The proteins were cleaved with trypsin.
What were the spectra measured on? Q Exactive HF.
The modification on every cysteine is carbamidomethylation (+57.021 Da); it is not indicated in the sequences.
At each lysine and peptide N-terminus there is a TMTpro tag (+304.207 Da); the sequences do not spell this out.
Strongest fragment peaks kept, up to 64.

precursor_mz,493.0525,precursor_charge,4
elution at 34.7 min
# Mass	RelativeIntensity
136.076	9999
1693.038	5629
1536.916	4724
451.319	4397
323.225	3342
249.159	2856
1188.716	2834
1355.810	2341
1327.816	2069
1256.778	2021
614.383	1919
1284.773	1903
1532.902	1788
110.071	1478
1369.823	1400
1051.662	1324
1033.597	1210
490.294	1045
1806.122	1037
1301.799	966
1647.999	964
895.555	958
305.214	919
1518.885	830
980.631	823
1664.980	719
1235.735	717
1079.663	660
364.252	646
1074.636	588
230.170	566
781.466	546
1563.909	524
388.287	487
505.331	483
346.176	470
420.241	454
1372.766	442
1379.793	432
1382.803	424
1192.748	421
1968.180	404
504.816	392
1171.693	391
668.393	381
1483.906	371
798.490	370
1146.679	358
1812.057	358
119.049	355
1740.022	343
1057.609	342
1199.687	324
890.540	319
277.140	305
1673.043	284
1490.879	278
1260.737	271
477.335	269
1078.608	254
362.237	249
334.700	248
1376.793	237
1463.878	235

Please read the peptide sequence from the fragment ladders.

For precursor m/z 493.0525 and charge 4+: neutral mass 1968.181 Da.

y series, C-terminal end first, starting from the mass of water plus a proton (19.018):
y1 451.319: +432.301 = K(+304.21)
y2 614.383: +163.064 = Y
y? 895.555: +281.172 = a gap, left open
y? 1051.662: +156.107 = R
y? 1188.716: +137.054 = H
y? 1301.799: +113.083 = L/I
Whole peptide (MH+) minus the last y ion: 667.39 = a gap, left open

Start at 1.007 (a proton) and follow the b series from the N-terminus:
b? 668.393: +667.386 = a gap, left open
b? 1074.636: +406.243 = a gap, left open
b? 1171.693: +97.057 = P
b? 1284.773: +113.080 = L/I
b? 1355.810: +71.037 = A
b? 1518.885: +163.075 = Y
MH+ - H2O - last b ion: 432.29 = K(+304.21)

From these steps alone: {667.386}LHRPLAYK. Any L could be I.

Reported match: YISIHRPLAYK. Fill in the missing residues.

[TMTpro]-YIS weighs 667.387, for the gap of 667.386.
Whole peptide: calculated 1968.181 Da, measured 1968.181.

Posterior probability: 0.99
Assignments: 110.071 [immonium H], 136.076 [immonium Y], 305.214 [intact tag], 334.700 [y_3-NH3^2], 451.319 [y_1], 614.383 [y_2], 668.393 [b_3], 895.555 [y_5], 1051.662 [y_6], 1057.609 [b_6-NH3], 1074.636 [b_6], 1171.693 [b_7], 1188.716 [y_7], 1256.778 [a_8], 1284.773 [b_8], 1301.799 [y_8], 1327.816 [a_9], 1355.810 [b_9], 1483.906 [y_10-H2O], 1490.879 [a_10], 1518.885 [b_10]